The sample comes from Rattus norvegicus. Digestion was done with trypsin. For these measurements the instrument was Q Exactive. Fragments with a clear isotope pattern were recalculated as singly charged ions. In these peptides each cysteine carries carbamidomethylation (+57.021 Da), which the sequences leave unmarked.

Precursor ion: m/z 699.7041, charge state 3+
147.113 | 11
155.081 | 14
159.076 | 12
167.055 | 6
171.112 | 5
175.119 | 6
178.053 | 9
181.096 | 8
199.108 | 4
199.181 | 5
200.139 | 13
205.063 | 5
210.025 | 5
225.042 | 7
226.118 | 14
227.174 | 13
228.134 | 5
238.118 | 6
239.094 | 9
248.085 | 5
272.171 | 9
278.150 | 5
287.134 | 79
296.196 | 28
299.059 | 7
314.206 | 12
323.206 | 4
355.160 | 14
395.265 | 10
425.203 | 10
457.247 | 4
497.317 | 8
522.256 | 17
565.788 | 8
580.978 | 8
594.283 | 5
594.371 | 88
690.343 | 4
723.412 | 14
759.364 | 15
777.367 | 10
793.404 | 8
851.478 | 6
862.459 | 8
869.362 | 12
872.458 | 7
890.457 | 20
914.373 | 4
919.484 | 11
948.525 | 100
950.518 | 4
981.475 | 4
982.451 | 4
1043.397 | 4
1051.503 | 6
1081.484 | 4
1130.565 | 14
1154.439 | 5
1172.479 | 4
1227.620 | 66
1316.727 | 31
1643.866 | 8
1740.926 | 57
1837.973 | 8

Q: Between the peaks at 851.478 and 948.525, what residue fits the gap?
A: The match is proline (P): gap 97.047, residue mass 97.053.

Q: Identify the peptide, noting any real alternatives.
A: {"SATPPPTEPASLPQEPPKPR": "high"}

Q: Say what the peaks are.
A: y8 (948.53), y5 (594.37), y16 (1740.93), y12 (1316.73), int PPPTE (522.26), int PQ (226.12), int PQE (355.16), y6 (723.41), b2 (159.08), y17²⁺ (919.48), int PPTE (425.20), y2 (272.17), y15 (1643.87), y17 (1837.97), y16-NH3²⁺ (862.46), y4 (497.32), int TP-H2O (181.10), y7 (851.48), y1 (175.12), int TP-CO (171.11), int PPK (323.21), int TP (199.11)